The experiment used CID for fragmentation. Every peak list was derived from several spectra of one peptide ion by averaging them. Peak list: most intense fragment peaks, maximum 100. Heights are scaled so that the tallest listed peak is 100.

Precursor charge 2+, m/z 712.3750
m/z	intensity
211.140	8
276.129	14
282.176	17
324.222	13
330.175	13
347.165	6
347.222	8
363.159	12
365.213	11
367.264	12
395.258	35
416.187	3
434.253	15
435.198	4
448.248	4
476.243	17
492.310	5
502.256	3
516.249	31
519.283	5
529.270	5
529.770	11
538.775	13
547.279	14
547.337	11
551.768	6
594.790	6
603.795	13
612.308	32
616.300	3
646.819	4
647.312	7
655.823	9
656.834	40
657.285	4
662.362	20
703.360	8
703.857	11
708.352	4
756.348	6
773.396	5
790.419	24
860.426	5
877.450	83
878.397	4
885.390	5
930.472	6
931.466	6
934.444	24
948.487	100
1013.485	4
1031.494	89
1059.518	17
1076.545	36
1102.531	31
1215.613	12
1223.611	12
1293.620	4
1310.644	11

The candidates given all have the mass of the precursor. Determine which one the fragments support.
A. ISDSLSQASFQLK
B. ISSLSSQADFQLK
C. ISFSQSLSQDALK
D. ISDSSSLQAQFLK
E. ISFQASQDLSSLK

Result: E, ISFQASQDLSSLK. Match counts for b and y ions: 5 for A, 5 for B, 6 for C, 4 for D and 15 for E.

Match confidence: 0.99
Identified fragments:
276.129 internal FQ
330.175 b3-H2O
347.165 internal FQA
347.222 y3
363.159 internal SFQ
434.253 y4
448.248 a4
476.243 b4
519.283 a5
529.270 b5-H2O
529.770 y10-H2O^2
538.775 y10^2
547.279 b5
547.337 y5
603.795 y11-NH3^2
612.308 y11^2
616.300 b6-H2O
646.819 y12-H2O^2
647.312 y12-NH3^2
655.823 y12^2
662.362 y6
703.360 prec-H2O^2
703.857 prec-NH3^2
773.396 y7-NH3
790.419 y7
860.426 y8-NH3
877.450 y8
930.472 y9-H2O
931.466 y9-NH3
948.487 y9
1076.545 y10
1223.611 y11
1293.620 y12-NH3
1310.644 y12